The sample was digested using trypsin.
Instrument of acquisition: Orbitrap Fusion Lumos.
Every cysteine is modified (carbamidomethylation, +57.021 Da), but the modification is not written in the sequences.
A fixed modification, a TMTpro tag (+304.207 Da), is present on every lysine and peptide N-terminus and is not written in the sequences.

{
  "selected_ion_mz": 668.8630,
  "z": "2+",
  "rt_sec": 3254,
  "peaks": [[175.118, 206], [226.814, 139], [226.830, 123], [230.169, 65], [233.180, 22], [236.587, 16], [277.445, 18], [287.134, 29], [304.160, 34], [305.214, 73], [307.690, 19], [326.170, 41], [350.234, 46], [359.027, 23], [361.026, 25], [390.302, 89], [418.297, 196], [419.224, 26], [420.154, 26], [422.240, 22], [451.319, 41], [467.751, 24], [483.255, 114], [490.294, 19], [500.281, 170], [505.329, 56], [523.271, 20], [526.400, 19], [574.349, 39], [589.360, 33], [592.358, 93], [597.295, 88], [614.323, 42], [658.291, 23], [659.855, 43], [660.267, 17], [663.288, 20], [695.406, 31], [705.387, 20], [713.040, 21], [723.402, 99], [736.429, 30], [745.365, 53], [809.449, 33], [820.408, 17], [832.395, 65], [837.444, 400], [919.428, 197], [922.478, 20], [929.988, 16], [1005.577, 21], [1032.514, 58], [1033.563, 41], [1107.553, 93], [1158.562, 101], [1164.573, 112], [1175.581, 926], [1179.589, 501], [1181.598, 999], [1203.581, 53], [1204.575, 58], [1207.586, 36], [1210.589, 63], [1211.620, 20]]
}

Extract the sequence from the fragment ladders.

Converting the precursor at m/z 668.8630 (2+) to neutral mass gives 1335.711 Da.

y ladder as read from the C-terminus, with water plus a proton (19.018) as the base:
y1 175.118: +156.100 = R
y2 304.160: +129.042 = E
y4 500.281: +196.121 = a gap (could be P + V, in either order)
y5 614.323: +114.042 = N
y6 745.365: +131.042 = M
y7 832.395: +87.030 = S
y8 919.428: +87.033 = S
From the end of the y ladder to the whole peptide (MH+): 417.29 = L/I with the terminal +304.21

From the N-terminus, the b series, with one proton (1.007) as its origin:
b1 418.297: +417.290 = L/I with the terminal +304.21
b2 505.329: +87.032 = S
b3 592.358: +87.029 = S
b4 723.402: +131.044 = M
b5 837.444: +114.042 = N
b7 1033.563: +196.119 = a gap (could be P + V, in either order)
Delta mass, final b ion to full peptide (MH+ minus water): 285.15 = a gap (could be E + R, or V + W, in either order)

Result: LSSMN[196.119]ER, incomplete where a mass is shown. I and L are not distinguished.

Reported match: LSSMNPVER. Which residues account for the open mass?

Gap 196.119 -> PV (196.121)
Peptide mass: 1335.714 Da (calculated).

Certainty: almost certain
Fragment ions: 175.118 -> y1 | 287.134 -> y2-NH3 | 304.160 -> y2 | 305.214 -> cleaved tag | 326.170 -> int(PVE) | 390.302 -> a1 | 418.297 -> b1 | 420.154 -> int(SSMN) | 483.255 -> y4-NH3 | 500.281 -> y4 | 505.329 -> b2 | 574.349 -> b3-H2O | 592.358 -> b3 | 597.295 -> y5-NH3 | 614.323 -> y5 | 659.855 -> precursor-H2O^2 | 695.406 -> a4 | 705.387 -> b4-H2O | 723.402 -> b4 | 745.365 -> y6 | 809.449 -> a5 | 832.395 -> y7 | 837.444 -> b5 | 919.428 -> y8 | 1033.563 -> b7